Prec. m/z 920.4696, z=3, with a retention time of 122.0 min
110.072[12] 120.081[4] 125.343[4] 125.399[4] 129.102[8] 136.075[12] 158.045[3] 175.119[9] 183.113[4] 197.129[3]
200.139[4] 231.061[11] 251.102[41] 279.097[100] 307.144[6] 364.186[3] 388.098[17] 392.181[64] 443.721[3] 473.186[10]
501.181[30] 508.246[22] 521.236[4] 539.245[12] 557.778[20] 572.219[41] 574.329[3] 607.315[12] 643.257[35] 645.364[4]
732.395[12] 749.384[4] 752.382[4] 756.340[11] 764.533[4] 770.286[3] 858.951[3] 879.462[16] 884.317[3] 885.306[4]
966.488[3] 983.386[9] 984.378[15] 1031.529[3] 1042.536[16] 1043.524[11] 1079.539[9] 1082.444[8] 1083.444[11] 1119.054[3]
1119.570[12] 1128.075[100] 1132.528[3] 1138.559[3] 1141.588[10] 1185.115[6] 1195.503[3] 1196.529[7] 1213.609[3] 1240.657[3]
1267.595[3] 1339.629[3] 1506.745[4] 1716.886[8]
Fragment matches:
| m/z | ion |
|---|---|
| 175.119 | y1+ +R |
| 574.329 | y5+ |
| 645.364 | y6+ +A |
| 732.395 | y7+ +S |
| 879.462 | y8+ +F |
| 1042.536 | y9+ +Y |
| 1141.588 | y10+ +V |
| 1240.657 | y11+ +V |
| 1506.745 | y13+ +HE |
| 1716.886 | y15+ +PL |
| 858.951 | y15++ |
| 966.488 | y17++ +SQ |
| 1079.539 | y19++ +PE |
| 1128.075 | y20++ +P |
| 279.097 | b2+ +DY |
| 392.181 | b3+ +L |
| 1043.524 | b9+ |
| 1119.054 | y20-H2O++ |
| 1119.570 | y20-NH3++ |
| 251.102 | a2+ |
| 364.186 | a3+ |
| 539.245 | internal PPESQ |
| 110.072 | immonium H |
| 120.081 | immonium F |
| 136.075 | immonium Y |
Rank 1: DYLLPPESQPLHEVVYFSAANTLR [99%]
Modifications: none; Error: -3.5 ppm; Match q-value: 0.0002; Protein: Origin recognition complex subunit 3 (Orc3, Q9JK30); Observed mass: 2758.387 Da; Order not shown by the fragments: D1-Y2, P6-E7, S8-Q9, P10-L11, H12-E13, A20-L23

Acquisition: Sample from Mus musculus. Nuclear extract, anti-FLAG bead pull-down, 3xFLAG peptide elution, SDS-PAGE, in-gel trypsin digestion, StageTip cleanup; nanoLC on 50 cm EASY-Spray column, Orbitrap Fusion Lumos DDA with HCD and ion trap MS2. Experimental condition: strain: E14 embryonic stem cells; material: nuclear extract; genotype: endogenous N-terminal FLAG-HA-tagged Kat6b; treatment: FLAG affinity purification, bait KAT6B; extract: anti-FLAG pull-down eluate, in-gel trypsin digest. Digestion enzyme: trypsin. The instrument was Orbitrap Fusion Lumos, and the fragmentation method was HCD.